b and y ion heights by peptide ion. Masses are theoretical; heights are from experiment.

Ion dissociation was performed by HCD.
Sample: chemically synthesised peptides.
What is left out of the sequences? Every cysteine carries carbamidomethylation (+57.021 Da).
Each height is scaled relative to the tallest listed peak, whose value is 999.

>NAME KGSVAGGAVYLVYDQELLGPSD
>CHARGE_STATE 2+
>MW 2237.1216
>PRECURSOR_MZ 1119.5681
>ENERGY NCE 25
> [221.077, 40] <y(2)>
> [318.130, 679] <y(3)>
> [372.224, 40] <b(4)>
> [375.151, 999] <y(4)>
> [443.261, 50] <b(5)>
> [488.235, 360] <y(5)>
> [500.283, 20] <b(6)>
> [551.816, 10] <b(12)^2>
> [557.304, 20] <b(7)>
> [601.319, 160] <y(6)>
> [628.341, 60] <b(8)>
> [690.862, 10] <b(14)^2>
> [727.410, 200] <b(9)>
> [730.362, 40] <y(7)>
> [754.891, 50] <b(15)^2>
> [819.412, 420] <b(16)^2>
> [858.420, 30] <y(8)>
> [875.954, 200] <b(17)^2>
> [890.473, 140] <b(10)>
> [932.496, 90] <b(18)^2>
> [961.007, 60] <b(19)^2>
> [973.447, 30] <y(9)>
> [1003.557, 170] <b(11)>
> [1053.049, 30] <b(21)^2>
> [1102.625, 340] <b(12)>
> [1136.511, 110] <y(10)>
> [1235.579, 30] <y(11)>
> [1265.689, 80] <b(13)>
> [1348.663, 10] <y(12)>
> [1380.716, 30] <b(14)>
//

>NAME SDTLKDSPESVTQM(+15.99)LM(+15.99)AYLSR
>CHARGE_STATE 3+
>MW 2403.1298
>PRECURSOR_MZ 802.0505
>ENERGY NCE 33
> [175.119, 470] <y(1)>
> [203.066, 270] <b(2)>
> [262.151, 659] <y(2)>
> [304.114, 539] <b(3)>
> [375.235, 729] <y(3)>
> [417.198, 110] <b(4)>
> [487.227, 90] <b(9)^2>
> [508.749, 80] <y(8)^2>
> [530.743, 290] <b(10)^2>
> [538.298, 639] <y(4)>
> [545.293, 110] <b(5)>
> [609.336, 999] <y(5)>
> [623.302, 100] <y(10)^2>
> [630.801, 320] <b(12)^2>
> [660.320, 330] <b(6)>
> [747.352, 649] <b(7)>
> [756.371, 979] <y(6)>
> [768.348, 100] <b(14)^2>
> [844.405, 250] <b(8)>
> [869.455, 899] <y(7)>
> [973.447, 539] <b(9)>
> [1016.490, 839] <y(8)>
> [1060.479, 470] <b(10)>
> [1144.549, 380] <y(9)>
> [1159.548, 380] <b(11)>
> [1245.597, 300] <y(10)>
> [1260.595, 110] <b(12)>
//

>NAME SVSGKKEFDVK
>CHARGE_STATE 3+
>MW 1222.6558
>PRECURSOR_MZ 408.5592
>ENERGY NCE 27
> [147.113, 170] <y(1)>
> [187.108, 202] <b(2)>
> [246.181, 531] <y(2)>
> [361.208, 21] <y(3)>
> [432.235, 32] <b(8)^2>
> [447.258, 32] <y(7)^2>
> [475.769, 64] <y(8)^2>
> [489.748, 53] <b(9)^2>
> [508.277, 32] <y(4)>
> [519.285, 999] <y(9)^2>
> [568.819, 64] <y(10)^2>
> [637.319, 53] <y(5)>
> [765.414, 74] <y(6)>
//

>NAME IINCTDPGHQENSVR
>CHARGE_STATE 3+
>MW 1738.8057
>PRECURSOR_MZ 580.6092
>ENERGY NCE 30
> [175.119, 90] <y(1)>
> [227.175, 180] <b(2)>
> [341.218, 30] <b(3)>
> [435.215, 110] <y(7)^2>
> [463.726, 30] <y(8)^2>
> [475.262, 40] <y(4)>
> [512.252, 839] <y(9)^2>
> [569.765, 110] <y(10)^2>
> [604.305, 30] <y(5)>
> [620.289, 140] <y(11)^2>
> [700.305, 220] <y(12)^2>
> [732.363, 130] <y(6)>
> [757.326, 999] <y(13)^2>
> [813.868, 180] <y(14)^2>
> [814.376, 140] <b(7)>
> [1023.497, 480] <y(9)>
> [1138.524, 20] <y(10)>
> [1239.571, 40] <y(11)>
//

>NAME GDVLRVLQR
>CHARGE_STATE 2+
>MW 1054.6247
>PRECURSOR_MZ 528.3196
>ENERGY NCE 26
> [175.119, 120] <y(1)>
> [272.124, 30] <b(3)>
> [303.178, 20] <y(2)>
> [416.262, 20] <y(3)>
> [442.295, 999] <y(7)^2>
> [515.330, 40] <y(4)>
> [541.309, 20] <b(5)>
> [640.378, 10] <b(6)>
> [753.462, 30] <b(7)>
> [881.520, 80] <b(8)>
//

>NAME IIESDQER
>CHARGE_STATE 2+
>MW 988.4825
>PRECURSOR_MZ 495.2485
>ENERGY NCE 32
> [175.119, 50] <y(1)>
> [227.175, 170] <b(2)>
> [304.162, 10] <y(2)>
> [356.218, 10] <b(3)>
> [432.220, 120] <y(3)>
> [438.707, 10] <y(7)^2>
> [547.247, 50] <y(4)>
> [634.279, 300] <y(5)>
> [763.322, 999] <y(6)>
> [876.406, 190] <y(7)>
//

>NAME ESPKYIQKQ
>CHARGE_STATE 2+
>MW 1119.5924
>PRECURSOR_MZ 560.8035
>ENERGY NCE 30
> [147.076, 609] <y(1)>
> [217.082, 115] <b(2)>
> [275.171, 333] <y(2)>
> [403.230, 138] <y(3)>
> [452.766, 999] <y(7)^2>
> [487.769, 92] <b(8)^2>
> [496.282, 161] <y(8)^2>
> [679.377, 172] <y(5)>
> [718.377, 149] <b(6)>
> [904.525, 276] <y(7)>
//

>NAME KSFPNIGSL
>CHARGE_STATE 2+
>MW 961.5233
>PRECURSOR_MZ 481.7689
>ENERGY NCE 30
> [132.102, 999] <y(1)>
> [216.134, 100] <b(2)>
> [219.134, 929] <y(2)>
> [276.155, 200] <y(3)>
> [287.653, 80] <b(5)^2>
> [344.195, 110] <b(6)^2>
> [363.203, 450] <b(3)>
> [372.706, 160] <b(7)^2>
> [389.239, 90] <y(4)>
> [416.222, 60] <b(8)^2>
> [460.255, 60] <b(4)>
> [503.282, 40] <y(5)>
> [574.298, 899] <b(5)>
> [600.335, 470] <y(6)>
> [687.382, 519] <b(6)>
> [744.404, 539] <b(7)>
> [747.404, 50] <y(7)>
> [831.436, 529] <b(8)>
//

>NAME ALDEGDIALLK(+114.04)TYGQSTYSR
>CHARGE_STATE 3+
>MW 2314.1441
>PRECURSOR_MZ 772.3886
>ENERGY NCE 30
> [175.119, 100] <y(1)>
> [185.128, 599] <b(2)>
> [262.151, 120] <y(2)>
> [300.155, 440] <b(3)>
> [425.214, 140] <y(3)>
> [429.198, 70] <b(4)>
> [486.219, 90] <b(5)>
> [526.262, 130] <y(4)>
> [601.246, 360] <b(6)>
> [613.294, 370] <y(5)>
> [652.815, 330] <y(10)^2>
> [709.357, 220] <y(11)^2>
> [714.330, 270] <b(7)>
> [741.353, 180] <y(6)>
> [765.899, 140] <y(12)^2>
> [785.368, 110] <b(8)>
> [798.374, 969] <y(7)>
> [801.418, 180] <y(13)^2>
> [857.960, 70] <y(14)^2>
> [898.452, 80] <b(9)>
> [915.473, 40] <y(15)^2>
> [943.984, 110] <y(16)^2>
> [961.437, 669] <y(8)>
> [1008.505, 60] <y(17)^2>
> [1011.536, 30] <b(10)>
> [1062.485, 999] <y(9)>
> [1066.019, 160] <y(18)^2>
> [1304.623, 440] <y(10)>
> [1417.707, 240] <y(11)>
> [1530.791, 120] <y(12)>
> [1601.828, 80] <y(13)>
//

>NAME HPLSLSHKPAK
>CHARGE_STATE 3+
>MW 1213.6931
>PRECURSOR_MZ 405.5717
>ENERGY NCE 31
> [147.113, 400] <y(1)>
> [218.150, 240] <y(2)>
> [235.119, 619] <b(2)>
> [290.682, 110] <y(5)^2>
> [315.203, 999] <y(3)>
> [334.198, 80] <y(6)^2>
> [348.203, 90] <b(3)>
> [390.740, 40] <y(7)^2>
> [434.256, 180] <y(8)^2>
> [435.235, 210] <b(4)>
> [443.298, 340] <y(4)>
> [450.756, 70] <b(8)^2>
> [490.798, 170] <y(9)^2>
> [534.801, 40] <b(10)^2>
> [539.324, 320] <y(10)^2>
> [548.319, 110] <b(5)>
> [580.357, 140] <y(5)>
> [635.351, 180] <b(6)>
> [667.389, 320] <y(6)>
> [772.410, 40] <b(7)>
> [780.473, 90] <y(7)>
> [867.505, 430] <y(8)>
> [900.505, 30] <b(8)>
> [980.589, 100] <y(9)>
//

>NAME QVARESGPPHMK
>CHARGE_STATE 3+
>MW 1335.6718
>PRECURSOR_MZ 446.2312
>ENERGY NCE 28
> [147.113, 227] <y(1)>
> [228.134, 11] <b(2)>
> [278.153, 250] <y(2)>
> [305.163, 284] <y(5)^2>
> [333.673, 91] <y(6)^2>
> [377.189, 68] <y(7)^2>
> [413.214, 11] <b(8)^2>
> [415.212, 125] <y(3)>
> [512.265, 624] <y(4)>
> [519.761, 136] <y(9)^2>
> [530.270, 79] <b(10)^2>
> [555.280, 999] <y(10)^2>
> [595.790, 136] <b(11)^2>
> [604.814, 261] <y(11)^2>
> [609.318, 307] <y(5)>
> [666.339, 193] <y(6)>
> [728.369, 45] <b(7)>
> [753.371, 45] <y(7)>
//

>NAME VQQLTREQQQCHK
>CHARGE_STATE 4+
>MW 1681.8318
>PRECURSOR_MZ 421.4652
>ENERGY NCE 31
> [147.113, 302] <y(1)>
> [228.134, 232] <b(2)>
> [284.172, 209] <y(2)>
> [356.193, 58] <b(3)>
> [405.528, 70] <y(9)^3>
> [443.223, 139] <y(10)^3>
> [444.202, 290] <y(3)>
> [557.265, 256] <y(8)^2>
> [572.261, 186] <y(4)>
> [607.788, 999] <y(9)^2>
> [664.330, 999] <y(10)^2>
> [700.320, 81] <y(5)>
> [728.360, 128] <y(11)^2>
//

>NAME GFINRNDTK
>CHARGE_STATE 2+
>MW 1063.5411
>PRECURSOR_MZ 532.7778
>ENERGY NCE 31
> [147.113, 363] <y(1)>
> [205.097, 101] <b(2)>
> [248.160, 717] <y(2)>
> [374.191, 30] <y(6)^2>
> [430.733, 111] <y(7)^2>
> [504.267, 50] <y(8)^2>
> [588.325, 40] <b(5)>
> [747.374, 151] <y(6)>
> [817.395, 999] <b(7)>
> [860.458, 141] <y(7)>
> [918.443, 172] <b(8)>
//